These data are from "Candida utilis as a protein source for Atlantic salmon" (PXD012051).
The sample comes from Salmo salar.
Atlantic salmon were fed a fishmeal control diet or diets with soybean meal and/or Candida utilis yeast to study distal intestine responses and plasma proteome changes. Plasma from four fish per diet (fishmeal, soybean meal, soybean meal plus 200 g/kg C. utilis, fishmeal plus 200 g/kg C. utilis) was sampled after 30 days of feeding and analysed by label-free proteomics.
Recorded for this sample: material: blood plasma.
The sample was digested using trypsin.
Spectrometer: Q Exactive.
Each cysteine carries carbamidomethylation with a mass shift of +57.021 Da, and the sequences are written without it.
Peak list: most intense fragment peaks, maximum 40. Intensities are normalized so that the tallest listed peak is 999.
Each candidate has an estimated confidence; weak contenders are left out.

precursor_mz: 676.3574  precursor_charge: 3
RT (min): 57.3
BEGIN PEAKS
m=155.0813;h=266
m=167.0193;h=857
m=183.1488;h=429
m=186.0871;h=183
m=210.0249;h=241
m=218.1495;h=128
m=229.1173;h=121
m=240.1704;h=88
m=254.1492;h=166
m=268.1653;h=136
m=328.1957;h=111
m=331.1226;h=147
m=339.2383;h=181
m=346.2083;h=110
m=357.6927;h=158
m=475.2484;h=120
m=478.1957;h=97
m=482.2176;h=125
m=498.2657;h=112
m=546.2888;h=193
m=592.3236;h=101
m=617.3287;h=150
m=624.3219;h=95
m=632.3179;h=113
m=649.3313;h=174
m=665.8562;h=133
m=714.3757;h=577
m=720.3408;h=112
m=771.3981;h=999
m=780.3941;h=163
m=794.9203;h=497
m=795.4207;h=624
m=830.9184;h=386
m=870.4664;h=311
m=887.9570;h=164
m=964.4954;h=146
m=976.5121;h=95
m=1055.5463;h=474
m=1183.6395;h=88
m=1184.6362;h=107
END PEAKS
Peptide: VGPLTNDFKGQVGPAAEQAK (confidence 99%)
Mods: none
Monoisotopic mass: 2026.0484 Da
Bonds covered: 16 of 19
Protein: Apolipoprotein A-I (APOA1, B5XBH3)
Organism: Salmo salar
Precursor neutral mass: 2026.050 Da
Order taken from the database: N6-D7, G10-Q11, A19-K20
Peak annotations: 218.1495 = y2, 346.2083 = y3, 475.2484 = y4, 546.2888 = y5, 617.3287 = y6, 714.3757 = y7, 357.6927 = y7^2+, 771.3981 = y8, 870.4664 = y9, 1055.5463 = y11, 1183.6395 = y12, 592.3236 = y12^2+, 665.8562 = y13^2+, 780.3941 = y15^2+, 830.9184 = y16^2+, 624.3219 = y18^3+, 964.4954 = y19^2+, 254.1492 = b3, 328.1957 = y3-18, 155.0813 = int GP, 186.0871 = int GQ, 268.1653 = int GPL, 331.1226 = int TND, 478.1957 = int TNDF, 1184.6362 = y12 M+1